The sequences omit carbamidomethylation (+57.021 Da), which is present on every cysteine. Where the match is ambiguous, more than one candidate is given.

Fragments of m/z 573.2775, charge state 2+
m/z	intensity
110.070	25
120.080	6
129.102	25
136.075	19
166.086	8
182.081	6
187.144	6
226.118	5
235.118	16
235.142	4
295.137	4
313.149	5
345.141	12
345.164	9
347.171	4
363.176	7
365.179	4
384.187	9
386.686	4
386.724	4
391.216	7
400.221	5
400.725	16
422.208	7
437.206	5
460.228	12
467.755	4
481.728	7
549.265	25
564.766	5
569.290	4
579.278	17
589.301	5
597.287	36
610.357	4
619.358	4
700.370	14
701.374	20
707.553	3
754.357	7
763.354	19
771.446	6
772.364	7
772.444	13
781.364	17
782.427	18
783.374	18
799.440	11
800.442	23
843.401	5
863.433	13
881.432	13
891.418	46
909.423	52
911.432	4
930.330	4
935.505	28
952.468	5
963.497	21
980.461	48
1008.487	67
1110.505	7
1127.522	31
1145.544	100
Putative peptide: HPQPHPSQAF
Match confidence: 99%
Modifications: none
Theoretical neutral mass: 1144.5414 Da
Mass error: -0.8 ppm
Share of listed intensity explained: 62%
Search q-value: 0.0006
Protein match: Tyrosine-protein phosphatase non-receptor type 23 (PTPN23, Q9H3S7)
Observed mass: 1144.540 Da
What each peak is: {"precursor": 1145.544, "y9": 1008.487, "b8": 909.423, "b9": 980.461, "b8-H2O": 891.418, "b5": 597.287, "immonium H": 110.070, "y5": 549.265, "b7-H2O": 763.354, "y7": 783.374, "b7": 781.364, "b5-H2O": 579.278, "b2": 235.118, "a8": 881.432, "b4": 460.228, "b3-H2O": 345.164, "PSQA internal": 384.187, "y1": 166.086, "b9-H2O 2+": 481.728, "b3": 363.176, "immonium F": 120.080, "PSQ internal": 313.149, "a9": 952.468, "precursor-NH3 2+": 564.766, "PQ internal": 226.118, "y3-H2O": 347.171, "y3": 365.179, "PSQ-H2O internal": 295.137, "a5": 569.290, "y8": 911.432}

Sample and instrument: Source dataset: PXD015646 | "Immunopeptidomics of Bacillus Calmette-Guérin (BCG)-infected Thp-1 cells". Experimental condition: organism: Homo sapiens infected with Mycobacterium bovis BCG; strain: THP-1; material: macrophage-like cells (PMA-differentiated); treatment: infection with BCG-GFP; extract: HLA class I-bound peptides (W6/32 immunoprecipitation); fraction: pooled even HPLC fractions. Prep note: protease digestion skipped. Note that the instrument was Orbitrap Fusion Lumos.